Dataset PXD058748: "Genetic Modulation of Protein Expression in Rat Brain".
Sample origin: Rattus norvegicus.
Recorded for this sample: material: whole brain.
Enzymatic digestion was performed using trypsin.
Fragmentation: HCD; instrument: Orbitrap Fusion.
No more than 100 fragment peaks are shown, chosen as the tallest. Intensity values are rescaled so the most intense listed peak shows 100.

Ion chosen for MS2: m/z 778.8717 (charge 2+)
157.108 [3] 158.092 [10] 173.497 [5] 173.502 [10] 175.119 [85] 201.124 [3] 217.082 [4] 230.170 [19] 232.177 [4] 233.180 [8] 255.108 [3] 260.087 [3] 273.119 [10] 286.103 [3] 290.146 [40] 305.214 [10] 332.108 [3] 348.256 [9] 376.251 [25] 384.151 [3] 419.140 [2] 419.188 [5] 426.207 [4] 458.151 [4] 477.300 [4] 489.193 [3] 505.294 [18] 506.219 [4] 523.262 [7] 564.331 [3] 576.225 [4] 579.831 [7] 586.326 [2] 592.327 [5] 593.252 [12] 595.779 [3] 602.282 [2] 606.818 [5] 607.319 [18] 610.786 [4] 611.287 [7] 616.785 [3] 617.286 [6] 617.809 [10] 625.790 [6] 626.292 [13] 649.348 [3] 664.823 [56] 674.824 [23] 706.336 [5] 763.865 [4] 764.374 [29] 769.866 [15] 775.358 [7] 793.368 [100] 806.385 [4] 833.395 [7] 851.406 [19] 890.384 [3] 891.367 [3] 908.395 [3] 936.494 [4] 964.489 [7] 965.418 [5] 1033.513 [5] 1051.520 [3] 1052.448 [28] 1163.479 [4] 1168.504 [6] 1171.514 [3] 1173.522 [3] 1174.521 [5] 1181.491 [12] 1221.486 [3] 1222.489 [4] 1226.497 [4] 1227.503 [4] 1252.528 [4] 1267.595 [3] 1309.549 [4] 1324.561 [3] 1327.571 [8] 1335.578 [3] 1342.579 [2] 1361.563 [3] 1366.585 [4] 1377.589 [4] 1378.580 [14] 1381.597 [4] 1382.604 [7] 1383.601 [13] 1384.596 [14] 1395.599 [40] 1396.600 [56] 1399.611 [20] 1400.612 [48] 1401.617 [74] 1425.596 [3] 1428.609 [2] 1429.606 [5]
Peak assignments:
175.119  y1
290.146  y2
419.188  y3
506.219  y4
593.252  y5
706.336  y6
793.368  y7
908.395  y8
965.418  y9
1052.448  y10
1181.491  y11
376.251  b1
505.294  b2
592.327  b3
649.348  b4
764.374  b5
851.406  b6
964.489  b7
1051.520  b8
1267.595  b10
157.108  y1-H2O
158.092  y1-NH3
273.119  y2-NH3
489.193  y4-NH3
576.225  y5-NH3
775.358  y7-H2O
890.384  y8-H2O
891.367  y8-NH3
1163.479  y11-H2O
833.395  b6-H2O
1033.513  b8-H2O
348.256  a1
477.300  a2
564.331  a3
936.494  a7
769.866  precursor-H2O++
201.124  int(SL)
217.082  int(ES)
260.087  int(SGD)
332.108  int(SED)
419.140  int(SSED)
305.214  intact tag
Ranking:
1. [+304.2071]-AESGDSLSSEDR (firm, 99%)
PTMs: a TMTpro tag on the N-terminus
Formula: C55[13C]7H102N16[15N]2O28
Precursor mass error: +0.1 ppm
Backbone bonds with an ion: 11 of 11
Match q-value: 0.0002
Observed mass: 1555.729 Da
Stretches of unproven order: none